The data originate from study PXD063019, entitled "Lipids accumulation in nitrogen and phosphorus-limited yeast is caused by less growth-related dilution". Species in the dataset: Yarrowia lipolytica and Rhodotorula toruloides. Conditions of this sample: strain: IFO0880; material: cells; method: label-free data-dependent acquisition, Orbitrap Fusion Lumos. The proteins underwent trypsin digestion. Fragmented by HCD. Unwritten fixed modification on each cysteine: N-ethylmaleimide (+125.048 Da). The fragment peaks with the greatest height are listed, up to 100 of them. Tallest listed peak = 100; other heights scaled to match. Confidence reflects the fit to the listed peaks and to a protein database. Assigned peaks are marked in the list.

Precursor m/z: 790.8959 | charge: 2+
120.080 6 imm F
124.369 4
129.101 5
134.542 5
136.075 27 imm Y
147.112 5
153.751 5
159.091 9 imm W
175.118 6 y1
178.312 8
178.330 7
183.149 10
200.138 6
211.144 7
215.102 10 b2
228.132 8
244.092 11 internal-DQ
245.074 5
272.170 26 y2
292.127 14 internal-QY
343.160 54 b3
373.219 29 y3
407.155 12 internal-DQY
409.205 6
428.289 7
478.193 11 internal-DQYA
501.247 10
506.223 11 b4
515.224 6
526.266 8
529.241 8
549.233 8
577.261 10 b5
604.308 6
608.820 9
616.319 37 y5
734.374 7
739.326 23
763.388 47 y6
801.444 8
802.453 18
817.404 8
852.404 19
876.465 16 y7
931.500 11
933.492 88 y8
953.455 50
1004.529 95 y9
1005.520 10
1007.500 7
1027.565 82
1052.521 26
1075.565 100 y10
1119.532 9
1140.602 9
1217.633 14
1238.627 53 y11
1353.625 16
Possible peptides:
  VDQYAAGLFGWTPR 0.99
Modifications: none; Elemental formula: C74H105N19O20; Share of listed intensity explained: 59%; Neutral mass: 1579.777 Da; Stretches of unproven order: V1-D2, G10-W11